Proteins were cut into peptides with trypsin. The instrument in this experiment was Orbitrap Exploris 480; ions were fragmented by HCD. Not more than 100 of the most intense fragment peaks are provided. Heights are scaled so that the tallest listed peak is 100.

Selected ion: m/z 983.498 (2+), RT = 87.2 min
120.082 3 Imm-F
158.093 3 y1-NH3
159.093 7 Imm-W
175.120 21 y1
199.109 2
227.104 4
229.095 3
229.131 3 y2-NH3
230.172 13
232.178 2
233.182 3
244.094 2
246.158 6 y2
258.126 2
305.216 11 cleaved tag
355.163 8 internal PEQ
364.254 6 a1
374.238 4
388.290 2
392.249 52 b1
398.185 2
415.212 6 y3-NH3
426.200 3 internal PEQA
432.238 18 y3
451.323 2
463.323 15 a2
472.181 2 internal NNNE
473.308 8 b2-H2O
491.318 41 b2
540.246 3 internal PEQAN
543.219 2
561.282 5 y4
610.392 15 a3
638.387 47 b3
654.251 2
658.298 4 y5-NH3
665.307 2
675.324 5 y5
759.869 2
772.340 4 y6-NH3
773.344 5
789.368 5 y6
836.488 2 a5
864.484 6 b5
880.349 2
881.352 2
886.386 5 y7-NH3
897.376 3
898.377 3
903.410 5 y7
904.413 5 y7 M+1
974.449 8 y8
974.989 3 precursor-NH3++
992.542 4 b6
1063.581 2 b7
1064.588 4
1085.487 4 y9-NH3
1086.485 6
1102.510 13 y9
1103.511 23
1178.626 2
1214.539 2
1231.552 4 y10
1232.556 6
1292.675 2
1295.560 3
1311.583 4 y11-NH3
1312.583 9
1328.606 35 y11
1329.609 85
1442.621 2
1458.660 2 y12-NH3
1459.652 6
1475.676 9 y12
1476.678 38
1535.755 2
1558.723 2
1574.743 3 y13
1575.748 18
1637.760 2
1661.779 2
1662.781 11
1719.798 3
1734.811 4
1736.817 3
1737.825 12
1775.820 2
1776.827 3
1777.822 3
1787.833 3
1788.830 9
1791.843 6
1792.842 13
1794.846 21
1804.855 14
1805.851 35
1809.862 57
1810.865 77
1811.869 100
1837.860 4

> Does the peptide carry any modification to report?
Yes, the peptide is modified: a TMTpro tag on the N-terminus.

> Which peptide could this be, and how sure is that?
[TMTpro]-SVFPEQANNNEWAR, probability 0.99

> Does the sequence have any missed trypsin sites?
The peptide contains none.